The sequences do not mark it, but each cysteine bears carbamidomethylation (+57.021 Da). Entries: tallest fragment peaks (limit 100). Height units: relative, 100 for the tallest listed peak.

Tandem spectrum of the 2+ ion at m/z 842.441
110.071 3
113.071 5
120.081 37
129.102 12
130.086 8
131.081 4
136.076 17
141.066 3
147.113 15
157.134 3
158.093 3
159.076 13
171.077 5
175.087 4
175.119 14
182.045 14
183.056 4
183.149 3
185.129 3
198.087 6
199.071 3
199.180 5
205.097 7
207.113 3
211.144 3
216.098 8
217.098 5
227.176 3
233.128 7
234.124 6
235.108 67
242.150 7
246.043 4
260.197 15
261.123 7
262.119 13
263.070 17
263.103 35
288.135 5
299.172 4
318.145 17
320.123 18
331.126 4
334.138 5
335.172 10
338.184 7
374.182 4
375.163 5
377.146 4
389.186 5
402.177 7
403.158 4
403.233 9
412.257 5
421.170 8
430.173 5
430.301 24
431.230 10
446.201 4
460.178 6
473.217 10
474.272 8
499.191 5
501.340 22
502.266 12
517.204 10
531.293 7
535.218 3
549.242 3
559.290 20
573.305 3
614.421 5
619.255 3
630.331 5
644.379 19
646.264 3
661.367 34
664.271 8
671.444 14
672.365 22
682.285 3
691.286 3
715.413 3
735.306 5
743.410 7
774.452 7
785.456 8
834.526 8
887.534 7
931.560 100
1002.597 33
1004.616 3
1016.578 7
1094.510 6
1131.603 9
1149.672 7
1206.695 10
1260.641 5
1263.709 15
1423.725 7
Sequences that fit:
#1 DFGTGGFAPYGLAGIIK, 99%
Elemental formula: C80H118N18O22 | Monoisotopic mass: 1682.8668 Da | Matched intensity: 63% | Stretches of unproven order: D1-F2, P9-Y10, G14-I15
Identified fragments: 147.113 = y1 | 260.197 = y2 | 430.301 = y4 | 501.340 = y5 | 614.421 = y6 | 671.444 = y7 | 931.560 = y9 | 1002.597 = y10 | 1149.672 = y11 | 1206.695 = y12 | 1263.709 = y13 | 263.103 = b2 | 320.123 = b3 | 421.170 = b4 | 535.218 = b6 | 682.285 = b7 | 129.102 = y1-18 | 130.086 = y1-17 | 403.158 = b4-18 | 460.178 = b5-18 | 517.204 = b6-18 | 664.271 = b7-18 | 735.306 = b8-18 | 235.108 = a2 | 131.081 = internal GT-28 | 141.066 = internal GT-18 | 157.134 = internal LA-28 | 159.076 = internal GT | 185.129 = internal LA | 198.087 = internal GTG-18 | 199.180 = internal II-28 | 205.097 = internal FG | 216.098 = internal GTG | 227.176 = internal II | 233.128 = internal PY-28 | 242.150 = internal GLA | 261.123 = internal PY | 262.119 = internal GGF | 299.172 = internal GLAG | 318.145 = internal PYG | 431.230 = internal PYGL | 502.266 = internal PYGLA | 559.290 = internal PYGLAG | 120.081 = immonium F | 136.076 = immonium Y

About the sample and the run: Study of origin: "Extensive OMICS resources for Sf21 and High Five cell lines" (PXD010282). The study covers Spodoptera frugiperda and Trichoplusia ni. Sample details: strain: Sf21; material: cells; extract: tryptic peptides, high pH reversed-phase prefractionated; method: MaxQuant Andromeda peak list, HCD FTMS. The protease here was trypsin. Note that fragments of known charge are reported as if singly charged.